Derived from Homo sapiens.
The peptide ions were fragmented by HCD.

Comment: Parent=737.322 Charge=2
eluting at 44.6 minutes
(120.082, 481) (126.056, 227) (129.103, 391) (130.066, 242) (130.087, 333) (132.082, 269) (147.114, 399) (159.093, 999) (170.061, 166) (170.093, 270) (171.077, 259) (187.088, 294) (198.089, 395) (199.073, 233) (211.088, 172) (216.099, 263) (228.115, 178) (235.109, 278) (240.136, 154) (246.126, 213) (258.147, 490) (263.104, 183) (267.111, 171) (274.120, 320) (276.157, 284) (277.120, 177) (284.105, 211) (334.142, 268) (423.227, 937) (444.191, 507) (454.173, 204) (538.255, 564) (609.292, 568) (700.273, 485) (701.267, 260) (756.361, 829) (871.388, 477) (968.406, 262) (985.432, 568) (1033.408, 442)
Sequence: QSSWNDFADFEK (high, 99%)
Modifications: none
Explained intensity: 75%
Protein match: Polyunsaturated fatty acid 5-lipoxygenase (ALOX5, P09917)
Protein positions: 199-210
Species: Homo sapiens
Residues the ladder does not order: Q1-S2, S3-W4
Fragment assignments:
y1 +K: 147.114
y2 +E: 276.157
y3 +F: 423.227
y4 +D: 538.255
y5 +A: 609.292
y6 +F: 756.361
y7 +D: 871.388
y8 +N: 985.432
b2 +QS: 216.099
y1-H2O: 129.103
y1-NH3: 130.087
y2-H2O: 258.147
y8-NH3: 968.406
b2-H2O: 198.089
b2-NH3: 199.073
b6-H2O: 700.273
b9-H2O: 1033.408
int. DF-CO: 235.109
int. SW-CO: 246.126
int. DF: 263.104
int. SW: 274.120
int. FE: 277.120
int. DFA: 334.142
imm F: 120.082
imm W: 159.093